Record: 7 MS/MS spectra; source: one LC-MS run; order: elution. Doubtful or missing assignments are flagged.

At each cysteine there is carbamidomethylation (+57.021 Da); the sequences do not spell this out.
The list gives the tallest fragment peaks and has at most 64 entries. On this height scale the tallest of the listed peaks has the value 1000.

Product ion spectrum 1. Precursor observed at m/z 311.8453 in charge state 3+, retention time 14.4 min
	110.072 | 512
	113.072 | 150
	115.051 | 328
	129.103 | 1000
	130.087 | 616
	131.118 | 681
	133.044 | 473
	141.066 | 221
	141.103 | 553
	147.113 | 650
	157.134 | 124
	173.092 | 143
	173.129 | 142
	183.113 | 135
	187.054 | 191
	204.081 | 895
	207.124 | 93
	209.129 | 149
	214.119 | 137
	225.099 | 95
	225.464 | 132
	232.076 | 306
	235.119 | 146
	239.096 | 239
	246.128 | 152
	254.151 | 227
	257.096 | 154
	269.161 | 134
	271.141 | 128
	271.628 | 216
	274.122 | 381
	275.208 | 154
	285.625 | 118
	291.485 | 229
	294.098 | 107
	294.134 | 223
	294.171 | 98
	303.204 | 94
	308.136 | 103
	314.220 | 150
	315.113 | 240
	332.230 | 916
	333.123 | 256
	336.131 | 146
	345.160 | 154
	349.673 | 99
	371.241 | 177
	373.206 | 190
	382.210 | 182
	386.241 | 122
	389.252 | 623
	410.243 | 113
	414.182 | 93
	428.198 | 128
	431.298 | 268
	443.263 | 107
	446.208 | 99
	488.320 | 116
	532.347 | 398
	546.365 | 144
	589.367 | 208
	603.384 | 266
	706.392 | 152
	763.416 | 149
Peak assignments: y1 +K at 147.113 | y2 +K(+114.04) at 389.252 | y3 +V at 488.320 | y4 +T at 589.367 | b2 +IC at 274.122 | b3 +A at 345.160 | b4 +T at 446.208 | y1-H2O at 129.103 | y1-NH3 at 130.087 | y2-H2O at 371.241 | b4-H2O at 428.198 | a2 at 246.128 | C(cam) immonium at 133.044
Peptide candidates:
- ICATVK(+114.04)K (very likely)
PTMs: a diglycine remnant of ubiquitin on K6
Intensity explained: 30%
Cleavages seen: 5 of 6
Protein match: Spindle and kinetochore-associated protein 2 (SKA2, Q8WVK7)
Location: 78-84
Protein's organism: Homo sapiens
Order taken from the database: I1-C2

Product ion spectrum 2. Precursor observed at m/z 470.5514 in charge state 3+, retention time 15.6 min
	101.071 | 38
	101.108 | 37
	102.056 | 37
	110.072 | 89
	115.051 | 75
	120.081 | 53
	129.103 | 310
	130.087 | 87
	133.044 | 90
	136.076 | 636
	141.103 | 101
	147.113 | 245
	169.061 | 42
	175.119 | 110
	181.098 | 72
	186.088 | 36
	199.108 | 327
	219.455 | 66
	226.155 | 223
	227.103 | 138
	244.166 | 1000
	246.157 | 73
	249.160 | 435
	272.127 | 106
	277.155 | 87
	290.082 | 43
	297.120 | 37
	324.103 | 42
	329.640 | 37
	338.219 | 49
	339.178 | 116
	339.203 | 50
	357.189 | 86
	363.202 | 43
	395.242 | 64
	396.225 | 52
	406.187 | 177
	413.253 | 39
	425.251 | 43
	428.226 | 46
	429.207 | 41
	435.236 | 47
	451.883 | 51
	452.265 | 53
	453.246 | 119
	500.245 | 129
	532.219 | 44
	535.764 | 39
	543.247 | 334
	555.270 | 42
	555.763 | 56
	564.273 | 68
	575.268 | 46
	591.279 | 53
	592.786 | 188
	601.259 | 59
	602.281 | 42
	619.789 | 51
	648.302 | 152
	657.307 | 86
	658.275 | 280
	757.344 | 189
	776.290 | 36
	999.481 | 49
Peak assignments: y1 +K at 147.113 | y2 +P at 244.166 | y5 +END at 602.281 | b2 +LY at 277.155 | y1-H2O at 129.103 | y1-NH3 at 130.087 | y2-H2O at 226.155 | a2 at 249.160 | int(CEK(+114.04)) at 532.219 | int(K(+114.04)END) at 601.259 | K immonium at 101.108 | E immonium at 102.056 | C(cam) immonium at 133.044 | Y immonium at 136.076
Peptide candidates:
- LYCEK(+114.04)ENDPK (likely)

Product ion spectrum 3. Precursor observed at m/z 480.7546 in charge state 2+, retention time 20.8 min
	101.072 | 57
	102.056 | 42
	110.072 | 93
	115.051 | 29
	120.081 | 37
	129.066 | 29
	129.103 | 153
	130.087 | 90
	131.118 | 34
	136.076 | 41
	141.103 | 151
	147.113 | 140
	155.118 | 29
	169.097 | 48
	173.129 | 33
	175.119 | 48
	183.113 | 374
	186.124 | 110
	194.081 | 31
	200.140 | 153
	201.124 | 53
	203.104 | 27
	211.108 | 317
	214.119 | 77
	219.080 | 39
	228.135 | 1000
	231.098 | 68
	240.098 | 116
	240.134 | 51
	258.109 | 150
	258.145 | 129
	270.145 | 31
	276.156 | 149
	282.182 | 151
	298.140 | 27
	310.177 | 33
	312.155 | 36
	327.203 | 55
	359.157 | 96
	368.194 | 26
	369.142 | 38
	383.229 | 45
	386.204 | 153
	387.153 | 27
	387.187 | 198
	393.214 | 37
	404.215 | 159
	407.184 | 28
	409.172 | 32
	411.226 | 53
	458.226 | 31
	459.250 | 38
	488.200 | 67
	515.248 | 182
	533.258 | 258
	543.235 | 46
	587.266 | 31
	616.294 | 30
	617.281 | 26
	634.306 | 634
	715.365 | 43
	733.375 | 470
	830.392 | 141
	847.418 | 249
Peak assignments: y1 +K at 147.113 | y2 +E at 276.156 | y3 +Q at 404.215 | y4 +E at 533.258 | y5 +T at 634.306 | y6 +V at 733.375 | y7 +N at 847.418 | b2 +LN at 228.135 | b3 +V at 327.203 | y1-H2O at 129.103 | y1-NH3 at 130.087 | y2-H2O at 258.145 | y3-H2O at 386.204 | y3-NH3 at 387.187 | y4-H2O at 515.248 | y5-H2O at 616.294 | y5-NH3 at 617.281 | y6-H2O at 715.365 | y7-NH3 at 830.392 | b2-NH3 at 211.108 | b3-NH3 at 310.177 | b4-NH3 at 411.226 | a2 at 200.140 | int(VT-CO) at 173.129 | int(VT-H2O) at 183.113 | int(NV-CO) at 186.124 | int(VT) at 201.124 | int(TE-CO) at 203.104 | int(NV) at 214.119 | int(TE) at 231.098 | int(EQ-H2O) at 240.098 | int(EQ) at 258.109 | int(TEQ) at 359.157 | int(EQE-H2O) at 369.142 | int(EQE) at 387.153 | int(VTEQ) at 458.226 | int(TEQE) at 488.200 | Q immonium at 101.072 | E immonium at 102.056
Peptide candidates:
- LNVTEQEK (near certain)
PTMs: none
Intensity explained: 84%
Cleavages seen: 7 of 7
Protein match: Alpha-enolase (ENO1, P06733)
Location: 82-89
Protein's organism: Homo sapiens
Order taken from the database: none

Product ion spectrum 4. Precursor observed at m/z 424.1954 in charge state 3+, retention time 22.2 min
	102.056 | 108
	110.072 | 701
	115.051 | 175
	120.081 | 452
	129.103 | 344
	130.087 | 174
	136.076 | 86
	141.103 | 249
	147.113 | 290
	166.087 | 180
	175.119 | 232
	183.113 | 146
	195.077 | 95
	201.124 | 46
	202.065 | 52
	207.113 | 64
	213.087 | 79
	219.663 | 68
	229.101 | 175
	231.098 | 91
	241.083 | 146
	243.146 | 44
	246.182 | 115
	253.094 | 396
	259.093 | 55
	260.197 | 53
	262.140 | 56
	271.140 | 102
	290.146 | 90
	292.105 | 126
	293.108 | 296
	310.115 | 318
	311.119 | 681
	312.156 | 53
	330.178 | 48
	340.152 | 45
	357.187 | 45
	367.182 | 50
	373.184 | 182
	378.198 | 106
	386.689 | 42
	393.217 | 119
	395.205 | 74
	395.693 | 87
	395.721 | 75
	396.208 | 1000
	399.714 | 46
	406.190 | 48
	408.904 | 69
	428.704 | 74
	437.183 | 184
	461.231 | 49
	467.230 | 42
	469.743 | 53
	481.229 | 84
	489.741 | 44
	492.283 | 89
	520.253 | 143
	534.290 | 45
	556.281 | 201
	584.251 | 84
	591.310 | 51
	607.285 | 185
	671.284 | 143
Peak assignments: y1 +R at 175.119 | y2 +D at 290.146 | y3 +M(+15.99) at 437.183 | y4 +F at 584.251 | y5 +S at 671.284 | b2 +EE at 259.093 | y3-CH4SO at 373.184 | y4-CH4SO at 520.253 | y5-CH4SO at 607.285 | b2-H2O at 241.083 | b3-H2O at 340.152 | a1 at 102.056 | a2 at 231.098 | F immonium at 120.081
Peptide candidates:
- EEVK(+114.04)SFM(+15.99)DR (very likely)
PTMs: a diglycine remnant of ubiquitin on K4 and oxidation on M7
Intensity explained: 22%
Cleavages seen: 6 of 8
Protein match: Caldesmon (CALD1, Q05682)
Location: 476-484
Protein's organism: Homo sapiens
Order taken from the database: V3-K4

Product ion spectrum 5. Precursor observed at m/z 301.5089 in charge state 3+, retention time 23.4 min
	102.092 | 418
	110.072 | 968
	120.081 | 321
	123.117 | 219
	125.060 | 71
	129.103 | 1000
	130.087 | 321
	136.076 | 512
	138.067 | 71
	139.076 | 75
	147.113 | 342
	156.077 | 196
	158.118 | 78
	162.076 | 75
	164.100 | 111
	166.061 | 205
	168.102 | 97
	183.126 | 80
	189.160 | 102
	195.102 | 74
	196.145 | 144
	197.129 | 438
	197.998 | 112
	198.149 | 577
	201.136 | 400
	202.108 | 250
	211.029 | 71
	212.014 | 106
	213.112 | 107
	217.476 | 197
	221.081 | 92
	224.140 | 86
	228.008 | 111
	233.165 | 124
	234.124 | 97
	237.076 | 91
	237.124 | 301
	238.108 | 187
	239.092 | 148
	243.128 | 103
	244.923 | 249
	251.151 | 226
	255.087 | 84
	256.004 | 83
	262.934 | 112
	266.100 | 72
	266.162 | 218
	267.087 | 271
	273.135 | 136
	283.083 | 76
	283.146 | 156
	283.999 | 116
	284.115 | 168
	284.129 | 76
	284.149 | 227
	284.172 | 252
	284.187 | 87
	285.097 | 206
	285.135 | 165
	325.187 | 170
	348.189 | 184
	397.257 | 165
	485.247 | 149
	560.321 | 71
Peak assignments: y1 +K at 147.113 | y2 +H at 284.172 | y3 +I at 397.257 | y4 +Y at 560.321 | y1-H2O at 129.103 | y1-NH3 at 130.087 | y2-H2O at 266.162 | b2-H2O at 224.140 | b3-H2O at 325.187 | H immonium at 110.072 | Y immonium at 136.076
Peptide candidates:
- QLTYIHK (likely)

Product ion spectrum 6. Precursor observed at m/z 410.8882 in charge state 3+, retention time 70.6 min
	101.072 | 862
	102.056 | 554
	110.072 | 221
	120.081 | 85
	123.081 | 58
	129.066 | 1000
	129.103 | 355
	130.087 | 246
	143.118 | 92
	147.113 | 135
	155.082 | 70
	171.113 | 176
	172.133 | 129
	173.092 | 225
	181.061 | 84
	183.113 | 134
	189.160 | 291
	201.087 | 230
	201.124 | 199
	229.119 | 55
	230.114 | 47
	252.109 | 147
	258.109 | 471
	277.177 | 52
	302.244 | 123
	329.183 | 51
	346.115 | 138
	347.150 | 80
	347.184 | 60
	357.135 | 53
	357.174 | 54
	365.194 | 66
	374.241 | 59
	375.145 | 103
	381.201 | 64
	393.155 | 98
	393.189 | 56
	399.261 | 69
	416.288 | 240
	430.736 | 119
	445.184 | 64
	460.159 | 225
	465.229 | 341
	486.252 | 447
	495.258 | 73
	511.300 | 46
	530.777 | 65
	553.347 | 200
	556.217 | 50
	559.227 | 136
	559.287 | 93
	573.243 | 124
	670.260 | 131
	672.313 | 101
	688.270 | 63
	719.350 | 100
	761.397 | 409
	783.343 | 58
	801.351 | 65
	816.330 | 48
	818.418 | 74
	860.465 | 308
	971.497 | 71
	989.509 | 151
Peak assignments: no ion series assigned
Peptide candidates: no peptide assigned

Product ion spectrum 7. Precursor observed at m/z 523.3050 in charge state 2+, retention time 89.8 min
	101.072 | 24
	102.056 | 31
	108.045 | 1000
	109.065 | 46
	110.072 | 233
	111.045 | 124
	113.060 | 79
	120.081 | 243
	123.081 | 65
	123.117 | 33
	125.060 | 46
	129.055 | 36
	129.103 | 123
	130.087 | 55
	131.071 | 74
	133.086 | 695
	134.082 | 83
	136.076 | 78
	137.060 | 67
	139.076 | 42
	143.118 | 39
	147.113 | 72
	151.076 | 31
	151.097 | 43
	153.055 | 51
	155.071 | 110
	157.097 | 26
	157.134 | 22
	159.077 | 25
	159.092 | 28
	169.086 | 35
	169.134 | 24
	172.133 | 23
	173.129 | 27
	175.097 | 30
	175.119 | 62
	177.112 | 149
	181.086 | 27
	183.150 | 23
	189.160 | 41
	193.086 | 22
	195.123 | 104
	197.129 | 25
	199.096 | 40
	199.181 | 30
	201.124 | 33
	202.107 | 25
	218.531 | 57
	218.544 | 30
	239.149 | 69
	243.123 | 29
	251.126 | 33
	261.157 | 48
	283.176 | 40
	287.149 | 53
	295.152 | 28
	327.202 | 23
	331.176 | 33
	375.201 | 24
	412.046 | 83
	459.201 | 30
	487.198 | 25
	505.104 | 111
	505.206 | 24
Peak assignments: no ion series assigned
Peptide candidates: none found

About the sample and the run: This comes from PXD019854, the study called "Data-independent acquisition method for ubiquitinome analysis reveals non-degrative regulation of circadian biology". Taxon: Homo sapiens. Cleavage enzyme: trypsin. MS/MS on Q Exactive, fragmentation by HCD.